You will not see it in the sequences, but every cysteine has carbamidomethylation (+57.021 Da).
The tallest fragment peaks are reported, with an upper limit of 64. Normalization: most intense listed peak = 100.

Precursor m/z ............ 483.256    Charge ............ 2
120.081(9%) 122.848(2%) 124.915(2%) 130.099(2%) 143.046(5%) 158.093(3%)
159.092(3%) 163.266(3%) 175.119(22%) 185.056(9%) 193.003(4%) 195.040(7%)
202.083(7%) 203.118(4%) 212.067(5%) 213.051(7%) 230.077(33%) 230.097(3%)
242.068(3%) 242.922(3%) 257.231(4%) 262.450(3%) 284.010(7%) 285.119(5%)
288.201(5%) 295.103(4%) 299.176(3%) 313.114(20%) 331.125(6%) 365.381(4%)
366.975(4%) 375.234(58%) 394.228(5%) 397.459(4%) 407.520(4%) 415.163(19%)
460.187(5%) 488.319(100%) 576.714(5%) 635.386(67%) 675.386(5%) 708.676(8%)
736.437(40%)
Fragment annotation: [(175.119, "y1 +R"), (288.201, "y2 +L"), (375.234, "y3 +S"), (488.319, "y4 +L"), (635.386, "y5 +F"), (736.437, "y6 +T"), (230.077, "b2 +N(+0.98)N"), (331.125, "b3 +T"), (158.093, "y1-NH3"), (212.067, "b2-H2O"), (213.051, "b2-NH3"), (313.114, "b3-H2O"), (460.187, "b4-H2O"), (202.083, "a2"), (120.081, "F immonium")]
Candidate sequences:
1. N(+0.98)NTFLSLR (favoured)
2. NN(+0.98)TFLSLR (outside chance)
Too few site-determining ions to place the modification firmly.
Precursor neutral mass: 964.497 Da

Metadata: Material from Homo sapiens was analysed. Enzyme used for proteolysis: trypsin. Fragment ions were generated by HCD.